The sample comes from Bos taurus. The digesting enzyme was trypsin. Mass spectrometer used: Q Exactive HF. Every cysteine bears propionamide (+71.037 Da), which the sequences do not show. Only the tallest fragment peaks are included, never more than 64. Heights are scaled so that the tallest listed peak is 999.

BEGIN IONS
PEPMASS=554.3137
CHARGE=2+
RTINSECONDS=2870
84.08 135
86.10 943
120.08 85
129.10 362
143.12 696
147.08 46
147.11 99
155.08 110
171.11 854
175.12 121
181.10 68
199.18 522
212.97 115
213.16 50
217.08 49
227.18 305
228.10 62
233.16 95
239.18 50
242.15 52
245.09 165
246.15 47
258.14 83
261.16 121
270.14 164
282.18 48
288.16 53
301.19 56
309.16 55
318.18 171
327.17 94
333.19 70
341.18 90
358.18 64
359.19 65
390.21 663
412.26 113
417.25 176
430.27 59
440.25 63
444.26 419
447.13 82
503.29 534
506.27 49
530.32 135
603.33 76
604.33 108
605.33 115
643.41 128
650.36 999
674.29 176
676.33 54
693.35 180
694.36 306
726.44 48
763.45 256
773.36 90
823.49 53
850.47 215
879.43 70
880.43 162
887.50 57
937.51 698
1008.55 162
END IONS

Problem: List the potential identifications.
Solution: VASSLFLGSAR [almost certain]

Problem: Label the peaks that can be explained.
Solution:
650.36 y(6)
86.10 immonium L/I
171.11 b(2)
937.51 y(9)
143.12 a(2)
390.21 y(4)
503.29 y(5)
763.45 y(7)
850.47 y(8)
270.14 internal SSL-H2O
1008.55 y(10)
175.12 y(1)
261.16 internal LF
605.33 b(6)
233.16 internal LF-CO
327.17 b(4)-H2O
120.08 immonium F
258.14 b(3)
333.19 y(3)
359.19 internal ASSL
440.25 b(5)-H2O
288.16 internal SSL
246.15 y(2)
Another precursor seems to contribute: VKDTDDVPM[+15.9949]ILVGNK, charge 3, m/z 553.96; its peaks: y(1) 147.11, y(3) 318.18, y(4) 417.25, y(6) 643.41, b(6) 674.29, b(7) 773.36, y(8) 887.50